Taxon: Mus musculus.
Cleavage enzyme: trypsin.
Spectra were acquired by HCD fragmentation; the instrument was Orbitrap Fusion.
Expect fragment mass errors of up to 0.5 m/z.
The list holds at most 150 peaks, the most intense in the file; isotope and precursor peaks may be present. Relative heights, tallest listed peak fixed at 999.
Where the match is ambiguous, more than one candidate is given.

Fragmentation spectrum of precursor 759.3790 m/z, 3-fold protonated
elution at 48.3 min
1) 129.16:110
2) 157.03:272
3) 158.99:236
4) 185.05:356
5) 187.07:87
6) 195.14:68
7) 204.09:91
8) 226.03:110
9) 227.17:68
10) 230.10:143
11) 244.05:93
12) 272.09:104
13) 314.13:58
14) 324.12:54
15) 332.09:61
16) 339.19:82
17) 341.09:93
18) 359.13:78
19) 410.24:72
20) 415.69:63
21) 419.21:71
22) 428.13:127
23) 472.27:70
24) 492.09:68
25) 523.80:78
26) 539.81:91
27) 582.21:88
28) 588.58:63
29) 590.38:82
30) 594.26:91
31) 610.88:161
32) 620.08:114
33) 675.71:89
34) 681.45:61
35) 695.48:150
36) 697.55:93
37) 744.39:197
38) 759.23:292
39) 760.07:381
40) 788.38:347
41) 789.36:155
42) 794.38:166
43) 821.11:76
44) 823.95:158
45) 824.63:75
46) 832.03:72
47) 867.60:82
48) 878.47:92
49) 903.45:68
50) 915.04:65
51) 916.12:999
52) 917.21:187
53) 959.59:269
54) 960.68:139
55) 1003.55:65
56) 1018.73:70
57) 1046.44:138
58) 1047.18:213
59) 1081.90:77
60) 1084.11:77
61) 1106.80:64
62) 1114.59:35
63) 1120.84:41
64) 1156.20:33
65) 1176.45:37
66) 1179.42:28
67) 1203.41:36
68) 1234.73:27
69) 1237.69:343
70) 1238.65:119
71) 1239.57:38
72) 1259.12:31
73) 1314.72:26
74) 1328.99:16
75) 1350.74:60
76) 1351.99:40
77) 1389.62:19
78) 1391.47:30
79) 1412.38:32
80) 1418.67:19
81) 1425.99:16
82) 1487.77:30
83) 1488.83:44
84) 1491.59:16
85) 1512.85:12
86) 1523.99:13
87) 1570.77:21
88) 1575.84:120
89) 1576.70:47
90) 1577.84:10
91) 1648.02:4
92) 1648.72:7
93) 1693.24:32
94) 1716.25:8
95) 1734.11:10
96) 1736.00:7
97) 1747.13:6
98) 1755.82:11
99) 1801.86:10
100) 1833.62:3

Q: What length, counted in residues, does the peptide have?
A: Its length is 22 residues.

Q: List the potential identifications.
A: LASSSPSAPQLPSKMPDYSQGK
Probability: 99%
Alternatives: nothing close

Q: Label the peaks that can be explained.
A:
- y2, 204.09
- y3, 332.09
- y4, 419.21
- y5, 582.21
- y6, 697.55
- y7, 794.38
- y11, 1237.69
- y12, 1350.74
- y12(2+), 675.71
- y14, 1575.84
- y14(2+), 788.38
- y15(2+), 823.95
- y16(2+), 867.60
- y17(2+), 916.12
- y18(2+), 959.59
- y20(2+), 1046.44
- y21(2+), 1081.90
- b2, 185.05
- b3, 272.09
- b4, 359.13
- y1-H2O, 129.16
- y2-NH3, 187.07
- y3-H2O, 314.13
- b4-H2O, 341.09
- b5-H2O, 428.13
- a2, 157.03
- a3, 244.05
- y11+i, 1238.65
- y14+i, 1576.70

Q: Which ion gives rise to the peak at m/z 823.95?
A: m/z 823.95 corresponds to y15(2+), i.e. the last 15 residues (APQLPSKMPDYSQGK), charge 2+.